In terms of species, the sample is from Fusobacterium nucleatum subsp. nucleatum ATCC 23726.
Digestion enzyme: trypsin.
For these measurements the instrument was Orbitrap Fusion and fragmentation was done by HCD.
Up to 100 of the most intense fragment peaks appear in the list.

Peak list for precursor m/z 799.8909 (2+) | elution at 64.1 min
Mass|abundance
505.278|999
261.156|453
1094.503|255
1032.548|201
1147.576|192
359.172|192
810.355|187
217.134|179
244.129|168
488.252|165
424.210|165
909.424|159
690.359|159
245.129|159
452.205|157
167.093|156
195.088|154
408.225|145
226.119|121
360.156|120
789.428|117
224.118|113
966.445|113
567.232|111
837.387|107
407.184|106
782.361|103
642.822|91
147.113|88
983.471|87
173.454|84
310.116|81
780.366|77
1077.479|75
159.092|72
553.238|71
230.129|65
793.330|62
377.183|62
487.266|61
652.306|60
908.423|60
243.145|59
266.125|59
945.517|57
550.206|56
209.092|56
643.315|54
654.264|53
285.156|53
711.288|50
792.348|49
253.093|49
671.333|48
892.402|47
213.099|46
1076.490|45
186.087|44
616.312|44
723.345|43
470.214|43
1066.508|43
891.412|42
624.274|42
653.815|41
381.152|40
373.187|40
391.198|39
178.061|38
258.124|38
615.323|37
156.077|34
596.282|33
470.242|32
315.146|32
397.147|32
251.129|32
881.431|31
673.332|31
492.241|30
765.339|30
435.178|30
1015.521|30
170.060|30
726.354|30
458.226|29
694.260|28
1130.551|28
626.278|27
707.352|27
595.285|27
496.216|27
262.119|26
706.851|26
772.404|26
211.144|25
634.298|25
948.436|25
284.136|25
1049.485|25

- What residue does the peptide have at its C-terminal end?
  K, that is, lysine.

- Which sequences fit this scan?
  * WAGHN(+0.98)SGVVGQPFNK, 0.99

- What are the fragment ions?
  147.113 = y1+ | 159.092 = Imm-W | 167.093 = int(GH-CO) | 186.087 = int(GQ) | 195.088 = int(GH) | 217.134 = int(PF-CO) | 226.119 = int(QP) | 230.129 = a2+ | 243.145 = y2-H2O+ | 244.129 = y2-NH3+ | 245.129 = int(PF) | 253.093 = int(HN(+0.98)) | 258.124 = b2+ | 261.156 = y2+ | 262.119 = int(FN) | 266.125 = int(AGH) | 285.156 = int(VGQ) | 310.116 = int(GHN(+0.98)) | 315.146 = b3+ | 359.172 = int(PFN) | 373.187 = int(QPF) | 381.152 = int(AGHN(+0.98)) | 391.198 = y3-NH3+ | 397.147 = int(GHN(+0.98)S) | 408.225 = y3+ | 424.210 = a4+ | 452.205 = b4+ | 487.266 = y4-H2O+ | 488.252 = y4-NH3+ | 505.278 = y4+ | 550.206 = b5-NH3+ | 567.232 = b5+ | 596.282 = b12++ | 616.312 = y5-NH3+ | 642.822 = y12++ | 654.264 = b6+ | 671.333 = y13++ | 673.332 = y6-NH3+ | 690.359 = y6+ | 694.260 = b7-NH3+ | 706.851 = y14++ | 707.352 = y14++ isotope | 711.288 = b7+ | 772.404 = y7-NH3+ | 782.361 = a8+ | 789.428 = y7+ | 792.348 = b8-H2O+ | 793.330 = b8-NH3+ | 810.355 = b8+ | 881.431 = a9+ | 891.412 = b9-H2O+ | 892.402 = b9-NH3+ | 909.424 = b9+ | 945.517 = y9+ | 948.436 = b10-H2O+ | 966.445 = b10+ | 1015.521 = y10-NH3+ | 1032.548 = y10+ | 1066.508 = a11+ | 1076.490 = b11-H2O+ | 1077.479 = b11-NH3+ | 1094.503 = b11+ | 1130.551 = y11-NH3+ | 1147.576 = y11+